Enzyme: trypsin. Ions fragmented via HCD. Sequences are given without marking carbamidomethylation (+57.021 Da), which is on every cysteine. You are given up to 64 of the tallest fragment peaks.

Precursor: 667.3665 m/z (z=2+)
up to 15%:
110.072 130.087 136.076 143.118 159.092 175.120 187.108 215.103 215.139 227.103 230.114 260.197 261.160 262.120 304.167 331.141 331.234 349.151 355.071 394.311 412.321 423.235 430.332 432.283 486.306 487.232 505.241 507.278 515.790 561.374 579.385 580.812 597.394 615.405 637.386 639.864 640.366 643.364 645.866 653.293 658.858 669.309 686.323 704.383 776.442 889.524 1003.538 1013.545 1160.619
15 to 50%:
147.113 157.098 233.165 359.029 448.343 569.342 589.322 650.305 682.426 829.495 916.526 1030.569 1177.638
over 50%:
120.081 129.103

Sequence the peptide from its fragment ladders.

The neutral mass is 1332.718 Da for the 2+ precursor at m/z 667.3665.

y series, C-terminal end first, starting from the mass of water plus a proton (19.018):
y1 147.113: +128.095 = K
y2 260.197: +113.084 = L/I
y3 331.234: +71.037 = A
y4 432.283: +101.049 = T
y5 569.342: +137.059 = H
y6 682.426: +113.084 = L/I
y7 829.495: +147.069 = F
y8 916.526: +87.031 = S
y9 1030.569: +114.043 = N
y10 1177.638: +147.069 = F
Taking the last y ion from MH+ leaves 156.09 = a gap consistent with R, or G + V

b series, read from the N-terminus, beginning at a proton (1.007):
b? 157.098: +156.091 = a gap consistent with R, or G + V
b? 304.167: +147.069 = F
b? 505.241: +201.074 = a gap consistent with N + S

These steps get as far as (156.091 Da)FNSFLHTALK, leaving the gaps open. L is written for L/I.

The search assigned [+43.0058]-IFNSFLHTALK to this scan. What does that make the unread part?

- [+43.0058]-I: calculated 156.090, observed 156.091
Total: 1332.719 Da calculated, 1332.718 Da from the precursor.

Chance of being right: 0.99
Matched peaks:
imm H 110.072
imm F 120.081
a1 129.103
y1-NH3 130.087
y1 147.113
b1 157.098
internal-FL-CO 233.165
y2 260.197
internal-FL 261.160
internal-FN 262.120
b2 304.167
internal-FNS-H2O 331.141
y3 331.234
internal-FNS 349.151
internal-LHTA 423.235
y4 432.283
b4-H2O 487.232
b4 505.241
y9-NH3^2+ 507.278
y9^2+ 515.790
y5 569.342
y10-NH3^2+ 580.812
y10^2+ 589.322
prec-NH3^2+ 658.858
y6 682.426
y7 829.495
y8 916.526
y9-NH3 1013.545
y9 1030.569
y10-NH3 1160.619
y10 1177.638